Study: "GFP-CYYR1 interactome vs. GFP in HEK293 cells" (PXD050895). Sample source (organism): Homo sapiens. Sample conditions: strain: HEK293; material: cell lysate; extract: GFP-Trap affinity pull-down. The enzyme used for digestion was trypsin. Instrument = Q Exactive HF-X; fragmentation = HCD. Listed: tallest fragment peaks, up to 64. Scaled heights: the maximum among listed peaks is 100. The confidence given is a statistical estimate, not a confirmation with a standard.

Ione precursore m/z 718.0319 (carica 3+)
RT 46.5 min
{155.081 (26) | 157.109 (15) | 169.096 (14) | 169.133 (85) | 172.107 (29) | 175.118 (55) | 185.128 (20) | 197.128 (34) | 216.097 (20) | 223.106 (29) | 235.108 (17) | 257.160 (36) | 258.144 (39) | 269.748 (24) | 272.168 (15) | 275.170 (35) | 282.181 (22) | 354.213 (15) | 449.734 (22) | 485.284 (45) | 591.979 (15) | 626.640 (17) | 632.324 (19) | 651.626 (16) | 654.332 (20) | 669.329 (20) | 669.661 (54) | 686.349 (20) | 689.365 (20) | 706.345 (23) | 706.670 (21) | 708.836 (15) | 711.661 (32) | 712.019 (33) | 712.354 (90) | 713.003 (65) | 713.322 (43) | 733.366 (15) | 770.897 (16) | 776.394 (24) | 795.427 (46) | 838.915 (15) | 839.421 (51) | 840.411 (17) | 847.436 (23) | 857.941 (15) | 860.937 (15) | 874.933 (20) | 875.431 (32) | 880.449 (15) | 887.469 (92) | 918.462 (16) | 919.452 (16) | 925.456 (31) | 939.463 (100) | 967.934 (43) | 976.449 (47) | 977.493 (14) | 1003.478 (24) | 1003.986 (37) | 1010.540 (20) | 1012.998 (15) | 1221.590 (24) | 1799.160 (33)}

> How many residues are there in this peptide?
The peptide has 19 residues.

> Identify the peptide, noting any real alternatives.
{"RVFSWGFGGYGRLGHAEQK": "99%"}

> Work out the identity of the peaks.
939.463  b17²⁺
712.354  parent-NH3³⁺
839.421  b15²⁺
258.144  y2-NH3
1003.986  b18²⁺ isotope
257.160  y2-H2O
275.170  y2
712.019  parent-H2O³⁺
875.431  y16²⁺
1003.478  b18²⁺
669.329  y6
874.933  b16²⁺
770.897  b14²⁺
919.452  b8-H2O
880.449  b7
733.366  b6

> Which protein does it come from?
Protein RCC2 (RCC2, Q9P258), residues 350 to 368.

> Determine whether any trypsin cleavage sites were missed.
2 skipped, after R1 and R12.